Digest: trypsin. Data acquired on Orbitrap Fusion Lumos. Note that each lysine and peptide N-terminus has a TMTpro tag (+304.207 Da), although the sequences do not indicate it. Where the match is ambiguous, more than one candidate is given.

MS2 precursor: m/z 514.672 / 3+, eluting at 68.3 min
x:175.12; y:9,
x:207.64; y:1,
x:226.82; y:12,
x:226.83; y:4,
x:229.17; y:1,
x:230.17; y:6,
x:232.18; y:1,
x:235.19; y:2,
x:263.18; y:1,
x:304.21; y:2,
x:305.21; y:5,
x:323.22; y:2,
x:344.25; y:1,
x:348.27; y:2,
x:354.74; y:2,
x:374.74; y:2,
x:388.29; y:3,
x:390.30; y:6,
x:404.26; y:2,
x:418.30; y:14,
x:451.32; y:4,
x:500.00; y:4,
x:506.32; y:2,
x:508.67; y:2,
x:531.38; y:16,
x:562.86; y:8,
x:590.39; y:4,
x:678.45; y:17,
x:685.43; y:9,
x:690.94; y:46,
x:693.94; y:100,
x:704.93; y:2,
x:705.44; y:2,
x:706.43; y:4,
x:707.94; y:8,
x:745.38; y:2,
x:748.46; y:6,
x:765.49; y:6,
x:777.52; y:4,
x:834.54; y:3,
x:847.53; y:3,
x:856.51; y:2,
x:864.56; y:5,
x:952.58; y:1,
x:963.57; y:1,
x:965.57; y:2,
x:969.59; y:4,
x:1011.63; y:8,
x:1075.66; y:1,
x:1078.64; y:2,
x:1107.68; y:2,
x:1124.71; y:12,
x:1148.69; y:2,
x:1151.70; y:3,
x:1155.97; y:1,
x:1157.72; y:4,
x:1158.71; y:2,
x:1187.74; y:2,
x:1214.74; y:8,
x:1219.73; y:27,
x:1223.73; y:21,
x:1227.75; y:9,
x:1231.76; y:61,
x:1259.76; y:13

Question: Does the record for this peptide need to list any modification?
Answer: None to report.

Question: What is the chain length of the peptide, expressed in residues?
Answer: The peptide has 8 residues.

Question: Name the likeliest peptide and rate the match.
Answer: {"ILFVGTKR": "99%"}

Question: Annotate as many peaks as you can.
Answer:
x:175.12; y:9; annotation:y1,
x:207.64; y:1; annotation:n/a,
x:226.82; y:12; annotation:n/a,
x:226.83; y:4; annotation:n/a,
x:229.17; y:1; annotation:n/a,
x:230.17; y:6; annotation:n/a,
x:232.18; y:1; annotation:n/a,
x:235.19; y:2; annotation:n/a,
x:263.18; y:1; annotation:n/a,
x:304.21; y:2; annotation:y2^2+,
x:305.21; y:5; annotation:tag ion,
x:323.22; y:2; annotation:n/a,
x:344.25; y:1; annotation:n/a,
x:348.27; y:2; annotation:n/a,
x:354.74; y:2; annotation:y3^2+,
x:374.74; y:2; annotation:y4-17^2+,
x:388.29; y:3; annotation:n/a,
x:390.30; y:6; annotation:a1,
x:404.26; y:2; annotation:n/a,
x:418.30; y:14; annotation:b1,
x:451.32; y:4; annotation:n/a,
x:500.00; y:4; annotation:n/a,
x:506.32; y:2; annotation:y6^2+,
x:508.67; y:2; annotation:p-18^3+,
x:531.38; y:16; annotation:b2,
x:562.86; y:8; annotation:y7^2+,
x:590.39; y:4; annotation:y2-17,
x:678.45; y:17; annotation:b3,
x:685.43; y:9; annotation:n/a,
x:690.94; y:46; annotation:n/a,
x:693.94; y:100; annotation:n/a,
x:704.93; y:2; annotation:n/a,
x:705.44; y:2; annotation:n/a,
x:706.43; y:4; annotation:n/a,
x:707.94; y:8; annotation:n/a,
x:745.38; y:2; annotation:n/a,
x:748.46; y:6; annotation:y4-17,
x:765.49; y:6; annotation:y4,
x:777.52; y:4; annotation:b4,
x:834.54; y:3; annotation:b5,
x:847.53; y:3; annotation:y5-17,
x:856.51; y:2; annotation:n/a,
x:864.56; y:5; annotation:y5,
x:952.58; y:1; annotation:n/a,
x:963.57; y:1; annotation:n/a,
x:965.57; y:2; annotation:n/a,
x:969.59; y:4; annotation:n/a,
x:1011.63; y:8; annotation:y6,
x:1075.66; y:1; annotation:n/a,
x:1078.64; y:2; annotation:n/a,
x:1107.68; y:2; annotation:y7-17,
x:1124.71; y:12; annotation:y7,
x:1148.69; y:2; annotation:n/a,
x:1151.70; y:3; annotation:n/a,
x:1155.97; y:1; annotation:n/a,
x:1157.72; y:4; annotation:n/a,
x:1158.71; y:2; annotation:n/a,
x:1187.74; y:2; annotation:n/a,
x:1214.74; y:8; annotation:n/a,
x:1219.73; y:27; annotation:n/a,
x:1223.73; y:21; annotation:n/a,
x:1227.75; y:9; annotation:n/a,
x:1231.76; y:61; annotation:n/a,
x:1259.76; y:13; annotation:n/a

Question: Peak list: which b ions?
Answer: b1, b2, b3, b4 and b5.

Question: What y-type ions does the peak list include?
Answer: y1, y2, y3, y4, y5, y6 and y7.